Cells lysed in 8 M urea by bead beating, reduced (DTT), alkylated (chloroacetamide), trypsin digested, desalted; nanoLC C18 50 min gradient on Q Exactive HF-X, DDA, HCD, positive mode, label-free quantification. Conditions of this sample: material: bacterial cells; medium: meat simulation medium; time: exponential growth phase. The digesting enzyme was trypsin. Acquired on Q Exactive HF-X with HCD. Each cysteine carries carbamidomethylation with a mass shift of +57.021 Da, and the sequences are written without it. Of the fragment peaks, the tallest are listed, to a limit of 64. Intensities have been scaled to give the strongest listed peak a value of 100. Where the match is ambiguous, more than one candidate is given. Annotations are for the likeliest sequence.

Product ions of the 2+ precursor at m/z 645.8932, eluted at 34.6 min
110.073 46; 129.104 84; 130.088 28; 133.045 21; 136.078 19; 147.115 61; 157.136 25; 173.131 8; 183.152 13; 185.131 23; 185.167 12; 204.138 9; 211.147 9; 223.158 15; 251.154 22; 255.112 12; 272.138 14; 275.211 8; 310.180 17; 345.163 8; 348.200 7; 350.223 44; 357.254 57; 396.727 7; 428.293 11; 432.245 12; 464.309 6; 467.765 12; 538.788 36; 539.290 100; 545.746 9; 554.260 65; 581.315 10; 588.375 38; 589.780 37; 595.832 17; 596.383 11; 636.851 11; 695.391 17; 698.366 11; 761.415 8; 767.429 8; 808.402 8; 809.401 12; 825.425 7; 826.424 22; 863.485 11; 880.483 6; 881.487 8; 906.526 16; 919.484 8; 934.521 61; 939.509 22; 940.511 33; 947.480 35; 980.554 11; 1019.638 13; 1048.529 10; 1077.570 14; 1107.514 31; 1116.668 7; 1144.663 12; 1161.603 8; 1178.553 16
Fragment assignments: 147.115 y1+ +K | 357.254 y3+ +PI | 428.293 y4+ +A | 596.383 y6+ +PA | 1019.638 y10+ | 588.375 y11++ +R | 272.138 b2+ +DR | 695.391 b6+ | 348.200 b6++ | 396.727 b7++ +P | 863.485 b8+ +A | 432.245 b8++ | 934.521 b9+ +A | 467.765 b9++ | 1144.663 b11+ +PI | 129.104 y1-H2O+ | 130.088 y1-NH3+ | 255.112 b2-NH3+ | 906.526 a9+ | 1116.668 a11+
Candidate sequences:
  DRPVVQPAAPIK (confidence 0.90)
PTMs: none
Formula: C58H99N17O16
Monoisotopic mass: 1289.7456 Da
Share of listed intensity explained: 36%
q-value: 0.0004
Protein's organism: Carnobacterium maltaromaticum
Observed mass: 1289.772 Da